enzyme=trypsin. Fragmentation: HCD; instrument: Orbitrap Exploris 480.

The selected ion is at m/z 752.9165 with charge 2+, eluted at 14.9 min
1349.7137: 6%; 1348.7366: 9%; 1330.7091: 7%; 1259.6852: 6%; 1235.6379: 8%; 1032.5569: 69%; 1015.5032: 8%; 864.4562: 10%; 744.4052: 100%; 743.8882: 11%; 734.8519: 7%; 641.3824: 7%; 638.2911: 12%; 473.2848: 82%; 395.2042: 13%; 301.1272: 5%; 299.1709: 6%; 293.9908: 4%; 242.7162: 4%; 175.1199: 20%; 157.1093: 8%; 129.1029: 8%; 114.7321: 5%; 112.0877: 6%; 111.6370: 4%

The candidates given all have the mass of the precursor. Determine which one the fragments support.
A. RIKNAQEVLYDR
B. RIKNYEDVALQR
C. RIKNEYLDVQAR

Pick C, RIKNEYLDVQAR.

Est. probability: 0.99
What each peak is: R-NH3 immonium = 112.09; y1-H2O+ = 157.11; y1+ = 175.12; VQA internal = 299.17; y4+ = 473.28; b5+ = 641.38; precursor-NH3++ = 744.41; y7+ = 864.46; b8-NH3+ = 1015.50; b8+ = 1032.56; y10+ = 1235.64; b10+ = 1259.69; b11+ = 1330.71; y11+ = 1348.74